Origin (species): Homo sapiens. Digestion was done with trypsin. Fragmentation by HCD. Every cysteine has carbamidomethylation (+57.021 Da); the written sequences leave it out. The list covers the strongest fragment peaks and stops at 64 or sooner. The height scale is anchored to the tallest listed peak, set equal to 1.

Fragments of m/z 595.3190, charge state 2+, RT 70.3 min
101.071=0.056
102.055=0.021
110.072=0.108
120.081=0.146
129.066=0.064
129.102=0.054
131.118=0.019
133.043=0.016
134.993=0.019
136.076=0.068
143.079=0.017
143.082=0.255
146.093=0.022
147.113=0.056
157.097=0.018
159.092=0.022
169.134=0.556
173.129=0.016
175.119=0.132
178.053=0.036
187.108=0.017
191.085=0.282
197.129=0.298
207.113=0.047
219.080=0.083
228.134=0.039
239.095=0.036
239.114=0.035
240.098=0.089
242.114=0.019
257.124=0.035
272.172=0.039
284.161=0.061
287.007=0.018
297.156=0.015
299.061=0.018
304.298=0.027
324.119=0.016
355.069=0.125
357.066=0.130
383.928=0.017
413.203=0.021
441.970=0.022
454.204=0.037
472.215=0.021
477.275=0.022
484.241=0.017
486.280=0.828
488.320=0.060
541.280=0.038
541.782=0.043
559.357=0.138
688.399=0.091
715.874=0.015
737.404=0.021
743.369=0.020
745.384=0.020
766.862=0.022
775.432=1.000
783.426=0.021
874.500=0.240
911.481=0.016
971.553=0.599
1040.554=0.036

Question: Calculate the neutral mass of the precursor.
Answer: 1188.623 Da; that is (m/z − 1.00728) times 2.

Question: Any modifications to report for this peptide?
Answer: None.

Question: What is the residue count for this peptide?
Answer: Residues: 11.

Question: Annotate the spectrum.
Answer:
y1 +R	175.119
y4 +SLI	488.320
y5 +A	559.357
y6 +E	688.399
y7 +S	775.432
y8 +V	874.500
y9 +P	971.553
y9^2+	486.280
b2 +SM	219.080
y9-18^2+	477.275
a2	191.085
internal-PV-28	169.134
internal-VS	187.108
internal-PV	197.129
internal-PVS	284.161
internal-PVSE	413.203
internal-PVSEA	484.241
imm(E)	102.055

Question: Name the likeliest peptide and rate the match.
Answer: SMPVSEASLIR
Certainty: 0.99
Also possible: none

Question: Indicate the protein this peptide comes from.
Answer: Putative Polycomb group protein ASXL2 (ASXL2, Q76L83), residues 411 to 421.